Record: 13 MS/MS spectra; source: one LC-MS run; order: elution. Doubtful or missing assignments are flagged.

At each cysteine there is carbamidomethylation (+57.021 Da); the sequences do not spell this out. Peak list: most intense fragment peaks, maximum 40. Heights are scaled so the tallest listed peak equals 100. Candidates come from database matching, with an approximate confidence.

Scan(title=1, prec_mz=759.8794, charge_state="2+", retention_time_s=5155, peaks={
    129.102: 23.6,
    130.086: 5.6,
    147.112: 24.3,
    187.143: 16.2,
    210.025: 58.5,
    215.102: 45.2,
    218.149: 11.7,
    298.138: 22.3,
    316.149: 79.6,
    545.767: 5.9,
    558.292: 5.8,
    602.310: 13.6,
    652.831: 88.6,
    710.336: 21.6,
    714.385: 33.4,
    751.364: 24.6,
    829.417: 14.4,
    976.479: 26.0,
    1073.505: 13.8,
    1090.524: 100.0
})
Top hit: VDTINFDRPENAK
ID confidence: almost certain
Competing matches: n/a
Share of listed intensity explained: 88%
Source protein: Transcription termination factor Rho (rho, Q88CG7)
Fragment annotation: 129.102 y1-H2O, 130.086 y1-NH3, 147.112 y1, 215.102 b2, 218.149 y2, 298.138 b3-H2O, 316.149 b3, 545.767 y9++, 558.292 y5, 602.310 y10++, 652.831 y11++, 710.336 y12++, 714.385 y6, 751.364 prec-NH3++, 829.417 y7, 976.479 y8, 1073.505 y9-NH3, 1090.524 y9

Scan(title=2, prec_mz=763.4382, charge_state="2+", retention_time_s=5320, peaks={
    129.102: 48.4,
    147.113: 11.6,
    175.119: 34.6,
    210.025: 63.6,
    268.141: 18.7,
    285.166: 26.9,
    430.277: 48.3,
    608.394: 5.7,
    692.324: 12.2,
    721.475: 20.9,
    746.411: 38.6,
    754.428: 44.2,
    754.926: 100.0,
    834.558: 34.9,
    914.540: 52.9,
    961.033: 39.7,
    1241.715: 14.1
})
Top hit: QRPIIIITSNNEK
ID confidence: highly likely
Competing matches: n/a
Share of listed intensity explained: 48%
Source protein: ATPase, AAA family (PP_4573, Q88E93)
Fragment annotation: 129.102 y1-H2O, 147.113 y1, 268.141 b2-NH3, 285.166 b2, 608.394 b5, 692.324 y6, 721.475 b6, 754.926 prec-NH3++, 834.558 b7, 1241.715 y11

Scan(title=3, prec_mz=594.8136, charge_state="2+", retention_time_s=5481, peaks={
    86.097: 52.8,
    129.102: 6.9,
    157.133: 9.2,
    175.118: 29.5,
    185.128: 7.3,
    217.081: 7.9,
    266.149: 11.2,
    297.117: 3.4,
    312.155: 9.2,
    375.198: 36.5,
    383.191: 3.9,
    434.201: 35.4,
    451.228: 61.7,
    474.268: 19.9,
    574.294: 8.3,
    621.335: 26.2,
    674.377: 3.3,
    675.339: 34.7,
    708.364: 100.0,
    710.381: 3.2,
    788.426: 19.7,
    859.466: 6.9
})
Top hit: ESLALTAAEQR
ID confidence: almost certain
Competing matches: n/a
Share of listed intensity explained: 35%
Source protein: Phosphoribosyl-AMP cyclohydrolase (hisI, Q88D15)
Fragment annotation: 86.097 Imm-L/I, 175.118 y1, 217.081 b2, 312.155 b3-H2O, 383.191 b4-H2O, 574.294 y5, 675.339 y6, 788.426 y7, 859.466 y8

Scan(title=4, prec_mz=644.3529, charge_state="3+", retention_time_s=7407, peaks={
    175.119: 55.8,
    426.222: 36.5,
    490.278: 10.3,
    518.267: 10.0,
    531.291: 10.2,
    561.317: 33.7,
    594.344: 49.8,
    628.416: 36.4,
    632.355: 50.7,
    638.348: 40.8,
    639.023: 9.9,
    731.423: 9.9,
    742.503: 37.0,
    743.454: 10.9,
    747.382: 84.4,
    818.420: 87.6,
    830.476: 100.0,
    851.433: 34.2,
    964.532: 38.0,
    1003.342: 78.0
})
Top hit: TRDHVLELHSVLLGGER
ID confidence: highly likely
Competing matches: n/a
Share of listed intensity explained: 40%
Source protein: D-2-hydroxyglutarate dehydrogenase (ydiJ, Q88EH0)
Fragment annotation: 175.119 y1, 426.222 b7++, 531.291 y5, 638.348 prec-H2O+++, 743.454 y7, 830.476 y8, 851.433 b7, 964.532 b8

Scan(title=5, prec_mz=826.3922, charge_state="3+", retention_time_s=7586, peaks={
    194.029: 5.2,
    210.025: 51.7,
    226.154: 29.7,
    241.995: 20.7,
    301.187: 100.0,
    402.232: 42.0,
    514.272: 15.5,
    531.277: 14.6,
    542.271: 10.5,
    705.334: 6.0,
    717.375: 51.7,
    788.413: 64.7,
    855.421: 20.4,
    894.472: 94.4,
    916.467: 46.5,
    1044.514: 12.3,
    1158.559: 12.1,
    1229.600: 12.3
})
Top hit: ALGGGWYEQTGQANQQASVETPKG
ID confidence: highly likely
Competing matches: n/a
Share of listed intensity explained: 68%
Source protein: Probable efflux pump outer membrane protein TtgC (ttgC, Q88N32)
Fragment annotation: 226.154 internal PK, 301.187 y3, 402.232 y4, 514.272 a6, 531.277 y5, 542.271 b6, 705.334 b7, 717.375 y7, 788.413 y8, 916.467 y9, 1044.514 y10, 1158.559 y11, 1229.600 y12

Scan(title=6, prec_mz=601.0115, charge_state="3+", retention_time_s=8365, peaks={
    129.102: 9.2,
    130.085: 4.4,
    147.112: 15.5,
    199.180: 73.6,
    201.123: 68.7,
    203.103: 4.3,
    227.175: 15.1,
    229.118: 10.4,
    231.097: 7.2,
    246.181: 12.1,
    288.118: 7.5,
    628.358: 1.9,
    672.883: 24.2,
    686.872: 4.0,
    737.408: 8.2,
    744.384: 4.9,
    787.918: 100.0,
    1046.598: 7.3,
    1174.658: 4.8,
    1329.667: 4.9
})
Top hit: LITEGLQYVRPGVEVK
ID confidence: almost certain
Competing matches: n/a
Share of listed intensity explained: 96%
Source protein: Probable efflux pump periplasmic linker TtgA (ttgA, Q88N30)
Fragment annotation: 129.102 y1-H2O, 130.085 y1-NH3, 147.112 y1, 199.180 a2, 201.123 internal VE-CO, 203.103 internal TE-CO, 227.175 b2, 229.118 internal VE, 231.097 internal TE, 246.181 y2, 288.118 internal TEG, 628.358 y6, 672.883 y12++, 737.408 y13++, 787.918 y14++, 1046.598 y9, 1174.658 y10

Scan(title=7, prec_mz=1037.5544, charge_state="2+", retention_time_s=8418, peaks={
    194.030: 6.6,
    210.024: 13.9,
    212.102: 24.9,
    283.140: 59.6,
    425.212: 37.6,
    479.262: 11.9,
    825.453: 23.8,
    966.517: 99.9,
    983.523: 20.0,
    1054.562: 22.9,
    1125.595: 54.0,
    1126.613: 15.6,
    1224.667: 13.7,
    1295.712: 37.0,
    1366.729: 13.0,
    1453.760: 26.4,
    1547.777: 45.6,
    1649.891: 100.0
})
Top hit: AAPNAPVSAAVAASLAQTQAHK
ID confidence: highly likely
Competing matches: n/a
Share of listed intensity explained: 87%
Source protein: Chromosomal replication initiator protein DnaA (dnaA, P0A116)
Fragment annotation: 212.102 internal PN, 283.140 internal APN, 425.212 b5, 479.262 internal PNAPV, 825.453 y17++, 966.517 y20++, 983.523 y9, 1054.562 y10, 1125.595 y11, 1224.667 y12, 1295.712 y13, 1366.729 y14, 1453.760 y15, 1649.891 y17

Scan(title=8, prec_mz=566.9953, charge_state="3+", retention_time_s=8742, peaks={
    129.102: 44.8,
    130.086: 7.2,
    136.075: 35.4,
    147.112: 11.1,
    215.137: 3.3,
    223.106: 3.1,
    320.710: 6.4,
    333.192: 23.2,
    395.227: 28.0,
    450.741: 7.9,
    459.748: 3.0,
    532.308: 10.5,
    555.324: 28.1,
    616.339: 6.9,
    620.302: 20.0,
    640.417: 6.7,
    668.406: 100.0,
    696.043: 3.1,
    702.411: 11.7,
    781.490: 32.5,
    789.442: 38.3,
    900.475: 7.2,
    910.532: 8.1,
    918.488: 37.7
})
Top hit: ERVLGLIESGIKEGAK
ID confidence: highly likely
Competing matches: n/a
Share of listed intensity explained: 78%
Source protein: methylmalonate-semialdehyde dehydrogenase (CoA acylating) (mmsA-II, Q88E01)
Fragment annotation: 129.102 y1-H2O, 130.086 y1-NH3, 147.112 y1, 395.227 y8++, 450.741 y9-H2O++, 459.748 y9++, 532.308 y5, 555.324 b5, 668.406 b6, 702.411 y7, 781.490 b7, 789.442 y8, 900.475 y9-H2O, 910.532 b8, 918.488 y9

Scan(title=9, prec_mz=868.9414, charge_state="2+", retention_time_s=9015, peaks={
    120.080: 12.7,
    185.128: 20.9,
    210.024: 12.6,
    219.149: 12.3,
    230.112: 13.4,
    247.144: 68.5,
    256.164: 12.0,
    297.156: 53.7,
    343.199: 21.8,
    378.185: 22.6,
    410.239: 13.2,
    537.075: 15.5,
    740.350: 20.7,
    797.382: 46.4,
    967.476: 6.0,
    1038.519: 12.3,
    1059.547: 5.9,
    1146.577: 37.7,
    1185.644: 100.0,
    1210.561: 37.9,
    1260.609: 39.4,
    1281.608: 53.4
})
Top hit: LAASLAGDAVAGPGFEYK
ID confidence: highly likely
Competing matches: n/a
Share of listed intensity explained: 40%
Source protein: DNA 3'-5' helicase (PP_2565, Q88JT2)
Fragment annotation: 120.080 Imm-F, 185.128 b2, 230.112 internal AAS, 256.164 b3, 343.199 b4, 740.350 y6, 797.382 y7, 967.476 y9, 1038.519 y10, 1210.561 y12, 1281.608 y13

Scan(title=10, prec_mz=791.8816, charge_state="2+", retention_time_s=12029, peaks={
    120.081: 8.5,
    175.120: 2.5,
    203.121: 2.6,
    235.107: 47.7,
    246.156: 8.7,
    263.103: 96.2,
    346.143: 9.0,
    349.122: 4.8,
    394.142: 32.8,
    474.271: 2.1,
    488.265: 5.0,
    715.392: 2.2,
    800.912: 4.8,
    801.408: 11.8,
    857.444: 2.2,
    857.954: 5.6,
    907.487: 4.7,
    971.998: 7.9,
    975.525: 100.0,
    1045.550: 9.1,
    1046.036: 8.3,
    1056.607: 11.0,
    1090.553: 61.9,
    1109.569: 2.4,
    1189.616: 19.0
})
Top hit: DFMVDPYQIVEAR
ID confidence: almost certain
Competing matches: n/a
Share of listed intensity explained: 84%
Source protein: Indole-3-glycerol phosphate synthase (trpC, Q88QR6)
Fragment annotation: 120.081 Imm-F, 175.120 y1, 235.107 a2, 246.156 y2, 263.103 b2, 346.143 internal MVD, 394.142 b3, 474.271 y4, 488.265 y8++, 975.525 y8, 1090.553 y9, 1189.616 y10

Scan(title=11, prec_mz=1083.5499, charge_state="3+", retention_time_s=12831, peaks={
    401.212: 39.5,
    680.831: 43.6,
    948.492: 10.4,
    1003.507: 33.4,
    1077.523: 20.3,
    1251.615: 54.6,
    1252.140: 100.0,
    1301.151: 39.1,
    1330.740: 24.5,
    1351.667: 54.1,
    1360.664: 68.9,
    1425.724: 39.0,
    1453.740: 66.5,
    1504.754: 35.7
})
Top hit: AGLTGFTVSNLRIPGFEQPWEQAYGKPER
ID confidence: highly likely
Competing matches: n/a
Share of listed intensity explained: 67%
Source protein: Phosphoribosylformylglycinamidine synthase (purL, Q88P16)
Fragment annotation: 401.212 y3, 680.831 y11++, 948.492 b10, 1077.523 y9, 1251.615 y21++, 1301.151 y22++, 1330.740 b13, 1351.667 y23++, 1360.664 y11, 1453.740 y25++

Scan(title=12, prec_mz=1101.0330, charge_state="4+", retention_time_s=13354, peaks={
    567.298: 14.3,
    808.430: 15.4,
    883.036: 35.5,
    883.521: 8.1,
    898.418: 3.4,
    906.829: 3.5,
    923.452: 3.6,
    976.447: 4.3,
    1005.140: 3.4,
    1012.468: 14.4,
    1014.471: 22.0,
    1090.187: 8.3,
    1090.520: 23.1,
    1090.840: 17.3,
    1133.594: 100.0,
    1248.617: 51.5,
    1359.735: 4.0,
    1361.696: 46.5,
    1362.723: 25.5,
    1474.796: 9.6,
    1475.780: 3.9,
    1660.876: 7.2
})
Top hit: AYPNHSIQGEETGLHAGSGEEGKDYLWIIDPLDGTTNFLR
ID confidence: about even
Competing matches: n/a
Fragment annotation: 567.298 y10++, 808.430 y7, 923.452 y8, 976.447 b27+++, 1090.187 b30+++, 1090.520 b30+++ isotope, 1133.594 y10, 1248.617 y11, 1361.696 y12, 1474.796 y13, 1660.876 y14

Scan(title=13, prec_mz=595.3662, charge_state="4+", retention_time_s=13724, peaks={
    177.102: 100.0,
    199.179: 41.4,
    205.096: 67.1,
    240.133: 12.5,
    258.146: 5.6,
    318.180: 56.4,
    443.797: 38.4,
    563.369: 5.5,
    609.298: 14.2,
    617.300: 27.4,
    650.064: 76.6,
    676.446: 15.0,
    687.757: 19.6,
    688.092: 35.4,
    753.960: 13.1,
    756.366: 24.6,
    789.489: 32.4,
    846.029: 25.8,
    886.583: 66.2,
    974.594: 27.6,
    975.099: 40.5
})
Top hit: GFLIGSIIAHQLNKPLILFRK
ID confidence: highly likely
Competing matches: n/a
Share of listed intensity explained: 86%
Source protein: Adenine phosphoribosyltransferase (apt, Q88F33)
Fragment annotation: 177.102 a2, 205.096 b2, 240.133 internal IGS-H2O, 258.146 internal IGS, 318.180 b3, 443.797 y7++, 563.369 y4, 650.064 y17+++, 676.446 y5, 687.757 y18+++, 688.092 y18+++ isotope, 753.960 y12++, 789.489 y13++, 846.029 y14++, 886.583 y7, 974.594 y17++, 975.099 y17++ isotope

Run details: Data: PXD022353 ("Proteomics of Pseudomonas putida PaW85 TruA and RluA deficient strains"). organism=Pseudomonas putida KT2440. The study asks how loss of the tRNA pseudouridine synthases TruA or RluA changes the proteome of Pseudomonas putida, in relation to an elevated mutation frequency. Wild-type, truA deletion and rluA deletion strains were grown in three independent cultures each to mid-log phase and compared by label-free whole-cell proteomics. Sample conditions: strain: PaW85 (KT2440 isogenic); material: whole cells; genotype: truA deletion; medium: M9 glucose + casamino acids; time: mid-log phase. The digesting enzyme was trypsin. The instrument in this experiment was LTQ Orbitrap XL.